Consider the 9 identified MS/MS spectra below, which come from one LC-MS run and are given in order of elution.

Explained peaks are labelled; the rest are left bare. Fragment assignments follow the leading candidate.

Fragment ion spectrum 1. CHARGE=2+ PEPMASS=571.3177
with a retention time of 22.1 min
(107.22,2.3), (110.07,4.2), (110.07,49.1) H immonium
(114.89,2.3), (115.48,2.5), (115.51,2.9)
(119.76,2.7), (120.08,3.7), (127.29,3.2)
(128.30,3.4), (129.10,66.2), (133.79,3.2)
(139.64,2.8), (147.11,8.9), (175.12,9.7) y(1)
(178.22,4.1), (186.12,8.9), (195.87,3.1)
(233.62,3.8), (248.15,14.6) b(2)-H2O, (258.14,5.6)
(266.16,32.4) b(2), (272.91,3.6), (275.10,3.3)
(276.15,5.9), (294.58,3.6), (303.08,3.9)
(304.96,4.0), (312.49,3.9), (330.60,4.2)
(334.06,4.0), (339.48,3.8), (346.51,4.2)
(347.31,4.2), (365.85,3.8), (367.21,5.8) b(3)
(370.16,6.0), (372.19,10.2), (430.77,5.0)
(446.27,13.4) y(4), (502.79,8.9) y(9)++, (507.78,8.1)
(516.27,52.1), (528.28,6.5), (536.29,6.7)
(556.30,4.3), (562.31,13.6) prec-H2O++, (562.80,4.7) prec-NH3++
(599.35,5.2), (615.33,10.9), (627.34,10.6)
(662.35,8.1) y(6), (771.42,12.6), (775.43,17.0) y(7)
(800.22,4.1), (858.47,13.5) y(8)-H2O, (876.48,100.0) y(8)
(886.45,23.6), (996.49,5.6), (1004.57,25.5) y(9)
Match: HKTITDAISR (99%)

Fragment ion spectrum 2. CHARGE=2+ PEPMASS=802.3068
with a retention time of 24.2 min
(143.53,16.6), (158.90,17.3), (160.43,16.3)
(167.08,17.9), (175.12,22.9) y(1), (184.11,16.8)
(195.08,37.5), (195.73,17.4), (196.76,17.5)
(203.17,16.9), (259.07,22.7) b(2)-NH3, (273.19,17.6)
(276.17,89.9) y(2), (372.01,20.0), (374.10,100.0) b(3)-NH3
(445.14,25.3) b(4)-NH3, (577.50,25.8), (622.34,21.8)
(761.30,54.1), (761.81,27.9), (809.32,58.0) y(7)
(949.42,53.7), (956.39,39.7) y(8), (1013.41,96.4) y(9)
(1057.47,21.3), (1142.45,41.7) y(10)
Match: QM(+15.99)DAEGFGNC(+57.02)SDTR (90%)

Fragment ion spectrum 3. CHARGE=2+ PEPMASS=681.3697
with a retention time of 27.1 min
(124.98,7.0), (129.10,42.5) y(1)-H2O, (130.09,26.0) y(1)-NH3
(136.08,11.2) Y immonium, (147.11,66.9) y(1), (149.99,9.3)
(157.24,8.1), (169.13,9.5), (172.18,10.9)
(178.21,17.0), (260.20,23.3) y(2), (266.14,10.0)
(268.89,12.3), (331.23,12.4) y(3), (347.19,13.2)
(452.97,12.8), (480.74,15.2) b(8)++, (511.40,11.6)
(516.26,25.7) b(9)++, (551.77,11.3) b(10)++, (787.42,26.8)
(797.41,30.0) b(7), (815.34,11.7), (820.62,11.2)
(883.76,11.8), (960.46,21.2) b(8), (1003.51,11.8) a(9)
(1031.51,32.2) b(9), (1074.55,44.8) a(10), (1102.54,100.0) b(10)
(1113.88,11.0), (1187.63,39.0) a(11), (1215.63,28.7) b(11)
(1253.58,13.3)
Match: ANQRPMVYAAIK (90%)

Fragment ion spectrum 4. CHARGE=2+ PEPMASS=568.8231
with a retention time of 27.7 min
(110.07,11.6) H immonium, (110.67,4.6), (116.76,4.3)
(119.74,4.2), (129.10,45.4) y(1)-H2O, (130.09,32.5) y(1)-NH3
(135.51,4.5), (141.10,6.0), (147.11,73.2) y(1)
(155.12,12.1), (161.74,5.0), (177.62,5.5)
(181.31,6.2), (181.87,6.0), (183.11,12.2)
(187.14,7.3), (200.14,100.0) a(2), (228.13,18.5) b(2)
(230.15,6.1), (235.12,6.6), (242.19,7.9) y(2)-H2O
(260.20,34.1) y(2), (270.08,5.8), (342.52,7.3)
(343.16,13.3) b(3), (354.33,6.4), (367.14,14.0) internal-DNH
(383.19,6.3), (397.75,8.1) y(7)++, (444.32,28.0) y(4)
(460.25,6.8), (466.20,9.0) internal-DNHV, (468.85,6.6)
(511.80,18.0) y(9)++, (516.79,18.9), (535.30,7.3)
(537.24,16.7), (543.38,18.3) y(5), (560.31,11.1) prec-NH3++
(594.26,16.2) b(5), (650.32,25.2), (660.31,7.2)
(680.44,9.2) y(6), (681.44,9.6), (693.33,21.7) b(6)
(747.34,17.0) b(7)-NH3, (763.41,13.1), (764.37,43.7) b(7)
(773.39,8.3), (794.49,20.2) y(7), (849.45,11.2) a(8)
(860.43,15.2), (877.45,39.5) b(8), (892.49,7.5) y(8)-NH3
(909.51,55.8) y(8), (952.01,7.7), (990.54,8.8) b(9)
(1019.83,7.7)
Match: NLDNHVAIIK (99%)

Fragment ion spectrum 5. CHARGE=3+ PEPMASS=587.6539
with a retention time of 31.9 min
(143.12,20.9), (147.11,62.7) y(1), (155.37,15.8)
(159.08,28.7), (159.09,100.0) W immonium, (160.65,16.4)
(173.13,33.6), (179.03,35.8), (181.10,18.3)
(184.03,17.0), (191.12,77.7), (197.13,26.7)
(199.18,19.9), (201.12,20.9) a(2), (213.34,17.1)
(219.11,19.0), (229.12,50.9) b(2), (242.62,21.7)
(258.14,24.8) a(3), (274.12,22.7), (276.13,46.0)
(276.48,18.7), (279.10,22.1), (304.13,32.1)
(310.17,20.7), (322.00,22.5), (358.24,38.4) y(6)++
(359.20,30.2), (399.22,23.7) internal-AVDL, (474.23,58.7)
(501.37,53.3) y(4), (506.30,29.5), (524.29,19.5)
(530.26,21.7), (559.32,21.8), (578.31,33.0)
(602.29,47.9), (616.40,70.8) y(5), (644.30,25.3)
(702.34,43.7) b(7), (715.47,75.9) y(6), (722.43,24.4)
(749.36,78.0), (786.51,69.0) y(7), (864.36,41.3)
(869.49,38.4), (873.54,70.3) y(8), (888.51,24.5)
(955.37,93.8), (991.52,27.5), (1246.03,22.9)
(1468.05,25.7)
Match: LDGKNSSWSAVDLKIK (99%)

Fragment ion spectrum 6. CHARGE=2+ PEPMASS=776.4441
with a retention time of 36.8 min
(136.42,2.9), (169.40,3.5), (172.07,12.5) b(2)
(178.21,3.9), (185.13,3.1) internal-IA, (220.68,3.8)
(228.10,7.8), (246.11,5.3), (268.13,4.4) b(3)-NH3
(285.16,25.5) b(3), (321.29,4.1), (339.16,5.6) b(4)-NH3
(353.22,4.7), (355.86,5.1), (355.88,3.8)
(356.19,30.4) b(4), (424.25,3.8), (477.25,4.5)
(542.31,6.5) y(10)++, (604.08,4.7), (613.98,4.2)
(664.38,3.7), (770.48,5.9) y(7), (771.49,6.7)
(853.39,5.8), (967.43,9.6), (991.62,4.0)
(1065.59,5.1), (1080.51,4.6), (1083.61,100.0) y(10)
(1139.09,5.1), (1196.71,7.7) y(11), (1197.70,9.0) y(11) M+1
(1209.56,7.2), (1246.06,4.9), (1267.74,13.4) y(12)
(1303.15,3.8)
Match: NGIAIPTDLVTGKPR (90%)
Further peaks fit a co-eluting peptide: TSGVELNDFNC(+57.02)GLK (2+, m/z 777.36): b(3) 246.11, y(4) 477.25, y(7) 853.39, y(8) 967.43, y(9) 1080.51, y(10) 1209.56

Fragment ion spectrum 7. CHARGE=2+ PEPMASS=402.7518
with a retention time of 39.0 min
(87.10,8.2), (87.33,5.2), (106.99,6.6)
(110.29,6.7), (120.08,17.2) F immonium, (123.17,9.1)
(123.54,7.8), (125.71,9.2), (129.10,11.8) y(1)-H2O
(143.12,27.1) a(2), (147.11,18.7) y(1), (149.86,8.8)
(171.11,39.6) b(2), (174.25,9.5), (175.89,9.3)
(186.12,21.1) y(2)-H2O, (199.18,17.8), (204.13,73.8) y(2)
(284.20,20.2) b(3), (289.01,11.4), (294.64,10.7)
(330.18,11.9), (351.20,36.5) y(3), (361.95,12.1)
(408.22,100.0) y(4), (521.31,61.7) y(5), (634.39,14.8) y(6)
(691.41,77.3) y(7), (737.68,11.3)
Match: IGLIGFGK (99%)

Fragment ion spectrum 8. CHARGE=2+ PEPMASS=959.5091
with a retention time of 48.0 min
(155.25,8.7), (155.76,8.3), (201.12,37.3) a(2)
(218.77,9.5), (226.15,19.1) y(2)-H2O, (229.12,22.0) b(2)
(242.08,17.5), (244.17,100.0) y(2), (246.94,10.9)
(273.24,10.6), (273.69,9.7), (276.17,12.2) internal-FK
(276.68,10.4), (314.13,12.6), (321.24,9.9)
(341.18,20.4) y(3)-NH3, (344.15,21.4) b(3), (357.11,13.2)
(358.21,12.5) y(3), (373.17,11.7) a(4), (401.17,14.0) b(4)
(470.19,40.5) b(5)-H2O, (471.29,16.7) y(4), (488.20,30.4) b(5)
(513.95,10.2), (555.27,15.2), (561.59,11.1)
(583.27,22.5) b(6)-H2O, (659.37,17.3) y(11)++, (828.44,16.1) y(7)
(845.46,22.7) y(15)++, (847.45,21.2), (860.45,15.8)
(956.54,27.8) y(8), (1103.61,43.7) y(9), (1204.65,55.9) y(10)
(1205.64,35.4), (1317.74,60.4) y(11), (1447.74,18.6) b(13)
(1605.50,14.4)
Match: DLDGSILTFKDIELNPK (99%)

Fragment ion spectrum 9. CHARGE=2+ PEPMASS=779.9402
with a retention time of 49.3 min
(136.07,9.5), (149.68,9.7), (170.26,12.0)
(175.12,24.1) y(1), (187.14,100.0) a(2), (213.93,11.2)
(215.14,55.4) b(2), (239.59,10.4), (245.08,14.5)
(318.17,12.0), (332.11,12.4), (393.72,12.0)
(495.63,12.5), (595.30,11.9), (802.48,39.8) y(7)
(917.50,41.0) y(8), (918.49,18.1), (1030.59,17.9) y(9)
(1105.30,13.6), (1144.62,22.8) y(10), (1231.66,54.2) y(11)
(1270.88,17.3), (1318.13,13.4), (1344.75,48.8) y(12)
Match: TILSNLDNSISILR (99%)

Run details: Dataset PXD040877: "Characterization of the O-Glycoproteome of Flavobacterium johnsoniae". The sample derives from Flavobacterium johnsoniae UW101. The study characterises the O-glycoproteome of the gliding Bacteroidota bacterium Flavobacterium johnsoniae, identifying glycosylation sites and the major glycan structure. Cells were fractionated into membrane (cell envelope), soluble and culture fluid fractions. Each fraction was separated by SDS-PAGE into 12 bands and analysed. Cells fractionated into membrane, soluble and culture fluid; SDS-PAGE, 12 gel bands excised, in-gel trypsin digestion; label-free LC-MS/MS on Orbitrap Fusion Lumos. Proteolytic enzyme: trypsin. The measurements were made on Orbitrap Fusion Lumos.